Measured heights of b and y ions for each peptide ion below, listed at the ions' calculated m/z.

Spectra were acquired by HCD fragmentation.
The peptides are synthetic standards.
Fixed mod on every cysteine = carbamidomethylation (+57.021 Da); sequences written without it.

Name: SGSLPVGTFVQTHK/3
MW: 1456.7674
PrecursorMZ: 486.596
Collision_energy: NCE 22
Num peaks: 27
145.0608 8 b2
147.1128 1 y1
232.0928 10 b3
284.1717 1 y2
306.6768 1 y5^2
345.1768 4 b4
380.2110 1 y6^2
385.2194 1 y3
430.7349 1 y7^2
442.2296 1 b5
459.2456 2 y8^2
508.7798 2 y9^2
513.2780 1 y4
541.2980 1 b6
557.3062 100 y10^2
598.3195 1 b7
612.3464 2 y5
613.8482 12 y11^2
657.3643 16 y12^2
685.8750 7 y13^2
699.3672 1 b8
759.4148 1 y6
846.4356 1 b9
860.4625 1 y7
917.4839 3 y8
1016.5524 1 y9
1113.6051 1 y10

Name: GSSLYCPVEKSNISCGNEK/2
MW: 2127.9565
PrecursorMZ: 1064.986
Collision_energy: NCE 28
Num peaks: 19
345.1768 26 b4
447.2198 25 y4
508.2402 34 b5
668.2708 27 b6
694.2825 57 y6
731.3538 34 y13^2
811.3691 58 y14^2
892.9008 56 y15^2
921.4095 9 y8
949.4427 12 y16^2
991.9327 23 b18^2
992.9588 34 y17^2
993.4346 14 b9
1008.4415 31 y9
1136.5365 32 y10
1265.5791 25 y11
1435.6886 11 b13
1461.7002 100 y13
1621.7308 26 y14

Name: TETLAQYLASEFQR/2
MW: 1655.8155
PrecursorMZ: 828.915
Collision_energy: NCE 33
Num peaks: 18
175.1190 27 y1
231.0975 58 b2
303.1775 11 y2
332.1452 62 b3
445.2293 14 b4
450.2459 21 y3
516.2664 13 b5
579.2885 14 y4
644.3250 6 b6
666.3206 50 y5
737.3577 84 y6
807.3883 7 b7
850.4418 83 y7
1013.5051 100 y8
1141.5636 84 y9
1212.6007 81 y10
1325.6848 22 y11
1426.7325 17 y12

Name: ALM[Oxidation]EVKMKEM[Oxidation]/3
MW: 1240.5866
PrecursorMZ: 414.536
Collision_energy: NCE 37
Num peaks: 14
166.0532 83 y1
185.1284 29 b2
295.0958 28 y2
332.1638 6 b3
341.6667 15 y5^2
391.2010 18 y6^2
423.1908 83 y3
455.7223 10 y7^2
529.2400 29 y8^2
554.2313 100 y4
585.7820 8 y9^2
682.3262 81 y5
781.3947 40 y6
910.4373 21 y7

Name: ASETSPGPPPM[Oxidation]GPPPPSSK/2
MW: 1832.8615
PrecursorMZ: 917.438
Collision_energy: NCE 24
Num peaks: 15
147.1128 4 y1
234.1448 5 y2
418.2296 5 y4
515.2824 8 y5
573.2515 51 b6
612.3351 12 y6
631.3159 17 y13^2
727.3257 17 b8
824.3785 5 b9
913.4448 7 y9
921.4312 3 b10
1010.4976 15 y10
1107.5503 29 y11
1222.5409 7 b13
1261.6245 100 y13

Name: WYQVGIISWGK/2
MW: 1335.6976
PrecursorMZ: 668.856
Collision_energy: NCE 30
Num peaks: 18
147.1128 4 y1
204.1343 20 y2
350.1499 39 b2
390.2136 24 y3
477.2456 55 y4
478.2085 36 b3
575.8164 1 y10^2
577.2769 5 b4
590.3297 36 y5
634.2984 2 b5
703.4138 10 y6
747.3824 3 b6
760.4352 100 y7
859.5036 75 y8
987.5622 68 y9
1133.5779 1 b9
1150.6255 32 y10
1190.5994 2 b10

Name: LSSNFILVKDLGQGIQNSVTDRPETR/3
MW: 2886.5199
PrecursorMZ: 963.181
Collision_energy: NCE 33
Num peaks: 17
175.1190 32 y1
201.1234 36 b2
276.1666 36 y2
329.6852 38 y5^2
402.1983 11 b4
502.2620 17 y4
549.2667 33 b5
658.3631 24 y5
662.3508 21 b6
708.3655 10 y12^2
885.9583 85 y16^2
943.4717 82 y17^2
1007.5192 94 y18^2
1057.0535 72 y19^2
1113.5955 100 y20^2
1170.1376 41 y21^2
1243.6718 16 y22^2

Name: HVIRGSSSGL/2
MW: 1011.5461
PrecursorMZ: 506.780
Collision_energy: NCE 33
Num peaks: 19
132.1019 13 y1
189.1234 15 y2
237.1346 36 b2
276.1554 3 y3
325.6903 2 b6^2
350.2187 2 b3
363.1874 1 y4
369.2063 6 b7^2
412.7223 11 b8^2
441.2330 15 b9^2
506.3198 6 b4
563.3412 1 b5
650.3733 3 b6
663.3420 14 y7
737.4053 6 b7
776.4261 100 y8
824.4373 8 b8
875.4945 67 y9
881.4588 18 b9

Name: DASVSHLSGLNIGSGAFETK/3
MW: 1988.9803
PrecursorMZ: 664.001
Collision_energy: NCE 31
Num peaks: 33
147.1128 5 y1
187.0713 12 b2
248.1605 12 y2
274.1034 6 b3
370.1847 1 y7^2
373.1718 1 b4
377.2031 5 y3
399.1931 1 b8^2
427.7038 1 b9^2
455.2375 2 y9^2
484.2458 3 b10^2
524.2715 11 y4
541.2673 7 b11^2
595.3086 8 y5
597.2627 4 b6
597.8093 6 b12^2
626.3200 2 b13^2
652.3301 21 y6
710.3468 9 b7
739.3621 25 y7
796.3835 100 y8
797.3788 37 b8
807.3995 3 b17^2
809.4152 5 y16^2
854.4003 14 b9
858.9494 1 y17^2
902.4654 4 y18^2
909.4677 12 y9
967.4843 19 b10
1023.5106 5 y10
1081.5272 43 b11
1194.6113 2 b12
1280.6481 1 y13

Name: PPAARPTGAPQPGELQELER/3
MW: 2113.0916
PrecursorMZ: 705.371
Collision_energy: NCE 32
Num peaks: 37
175.1190 8 y1
195.1128 2 b2
247.1477 1 b5^2
266.1499 2 b3
304.1616 2 y2
346.1979 1 b7^2
374.7086 2 b8^2
394.2191 1 y6^2
410.2272 20 b9^2
417.2456 6 y3
458.7536 12 b10^2
493.2881 3 b5
522.7829 52 b11^2
535.7775 51 y9^2
546.2882 7 y4
571.3093 1 b12^2
599.8200 3 b13^2
648.3331 5 y11^2
664.3413 4 b14^2
674.3468 12 y5
720.8834 1 b15^2
787.4308 16 y6
819.4471 32 b9
849.4339 4 b17^2
889.4632 2 y16^2
916.4734 9 y7
924.9818 2 y17^2
960.5003 14 y18^2
970.4973 1 b19^2
973.4949 18 y8
1009.0267 70 y19^2
1044.5585 26 b11
1070.5476 100 y9
1198.6062 4 y10
1198.6327 4 b13
1295.6591 2 y11
1621.8180 1 y15

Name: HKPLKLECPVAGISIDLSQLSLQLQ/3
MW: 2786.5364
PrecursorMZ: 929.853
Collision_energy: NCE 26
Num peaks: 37
147.0764 73 y1
260.1605 100 y2
266.1612 32 b2
388.2191 25 y3
476.2980 1 b4
501.3031 8 y4
503.7787 5 b8^2
552.3051 2 b9^2
588.3351 10 y5
601.8394 22 b10^2
604.3929 1 b5
637.3579 20 b11^2
665.8687 14 b12^2
701.4192 6 y6
722.4106 46 b13^2
765.9267 12 b14^2
822.4687 15 b15^2
829.4778 2 y7
846.5196 5 b7
879.9822 38 b16^2
916.5098 4 y8
936.5242 31 b17^2
980.0402 19 b18^2
1006.5502 2 b8
1044.0696 33 b19^2
1100.6116 39 b20^2
1144.1276 25 b21^2
1144.6208 33 y10
1200.6696 31 b22^2
1202.6714 4 b10
1264.6989 76 b23^2
1273.7085 3 b11
1321.2410 25 b24^2
1330.7300 3 b12
1344.7369 2 y12
1443.8141 5 b13
1585.8795 2 y15

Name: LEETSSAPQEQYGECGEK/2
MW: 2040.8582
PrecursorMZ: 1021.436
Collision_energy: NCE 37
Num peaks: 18
243.1339 84 b2
276.1554 6 y2
333.1768 22 y3
372.1765 37 b3
473.2242 9 b4
493.2075 61 y4
622.2501 20 y5
647.2883 4 b6
662.7773 10 y11^2
679.2715 87 y6
842.3349 68 y7
970.3935 21 y8
1099.4360 30 y9
1227.4946 8 y10
1324.5474 100 y11
1395.5845 14 y12
1482.6166 8 y13
1569.6486 4 y14

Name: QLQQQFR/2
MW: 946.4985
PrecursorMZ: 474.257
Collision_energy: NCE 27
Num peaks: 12
175.1190 22 y1
242.1499 18 b2
289.6559 1 y4^2
322.1874 39 y2
353.6852 9 y5^2
370.2085 9 b3
410.2272 1 y6^2
450.2459 42 y3
498.2671 2 b4
578.3045 81 y4
706.3631 100 y5
819.4471 13 y6